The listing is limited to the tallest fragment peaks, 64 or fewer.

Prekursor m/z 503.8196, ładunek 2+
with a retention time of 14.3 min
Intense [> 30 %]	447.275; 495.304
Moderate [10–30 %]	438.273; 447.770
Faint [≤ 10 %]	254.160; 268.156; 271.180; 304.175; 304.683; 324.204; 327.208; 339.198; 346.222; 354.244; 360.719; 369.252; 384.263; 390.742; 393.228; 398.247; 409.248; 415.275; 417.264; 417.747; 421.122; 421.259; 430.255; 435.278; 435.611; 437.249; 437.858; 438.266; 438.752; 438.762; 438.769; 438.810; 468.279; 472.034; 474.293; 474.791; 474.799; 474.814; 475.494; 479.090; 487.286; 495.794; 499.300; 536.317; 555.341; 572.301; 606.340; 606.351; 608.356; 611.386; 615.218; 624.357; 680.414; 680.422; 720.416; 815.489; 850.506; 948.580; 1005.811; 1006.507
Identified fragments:
680.422: y6
327.208: b3 +RGL
398.247: b4 +A
268.156: b5++ +H
606.351: b6 +A
438.273: b8++ +IR
271.180: y2-NH3
384.263: y3-NH3
495.304: parent-NH3++
Shortlist:
* RGLAHAIRL	90%
PTMs: none | Monoisotopic mass: 1005.6196 Da | Precursor error: +5.0 ppm | Share of listed intensity explained: 24% | Bonds covered: 5 of 8 | Measured neutral mass: 1005.625 Da | Stretches of unproven order: R1-L3, I7-R8

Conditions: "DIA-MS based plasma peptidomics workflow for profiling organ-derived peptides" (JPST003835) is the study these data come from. The sample comes from Mus musculus. Experimental condition: material: plasma; extract: endogenous peptide extract. Protease treatment was omitted before the peptides were measured. Instrument for these spectra: timsTOF HT.